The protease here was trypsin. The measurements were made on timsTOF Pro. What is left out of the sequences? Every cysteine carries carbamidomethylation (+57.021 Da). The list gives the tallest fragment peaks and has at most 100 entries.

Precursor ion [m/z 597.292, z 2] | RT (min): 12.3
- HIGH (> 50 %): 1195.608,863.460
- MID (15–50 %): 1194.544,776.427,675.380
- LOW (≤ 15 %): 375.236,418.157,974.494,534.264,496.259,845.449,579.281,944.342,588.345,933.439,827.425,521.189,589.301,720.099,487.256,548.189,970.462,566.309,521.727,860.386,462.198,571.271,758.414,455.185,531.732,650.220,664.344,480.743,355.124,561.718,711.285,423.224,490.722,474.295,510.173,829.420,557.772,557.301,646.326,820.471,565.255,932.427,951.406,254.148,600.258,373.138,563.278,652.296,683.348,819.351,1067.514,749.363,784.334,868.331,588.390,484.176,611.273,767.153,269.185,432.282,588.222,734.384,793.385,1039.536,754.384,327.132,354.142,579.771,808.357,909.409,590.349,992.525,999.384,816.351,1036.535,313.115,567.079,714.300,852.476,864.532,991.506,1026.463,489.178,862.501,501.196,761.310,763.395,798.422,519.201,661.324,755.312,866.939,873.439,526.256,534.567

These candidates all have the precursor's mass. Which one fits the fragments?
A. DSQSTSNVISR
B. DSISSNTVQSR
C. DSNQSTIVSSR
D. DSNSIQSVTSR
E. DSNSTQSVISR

Answer: A

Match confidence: almost certain
Fragment ions: 313.115 b(3)-H2O; 375.236 y(3); 418.157 b(4); 423.224 y(8)-H2O++; 474.295 y(4); 487.256 y(9)-H2O++; 496.259 y(9)++; 501.196 b(5)-H2O; 519.201 b(5); 588.222 b(6)-H2O; 588.345 y(5); 675.380 y(6); 758.414 y(7)-H2O; 776.427 y(7); 819.351 b(8); 845.449 y(8)-H2O; 863.460 y(8); 932.427 b(9); 974.494 y(9)-NH3; 991.506 y(9)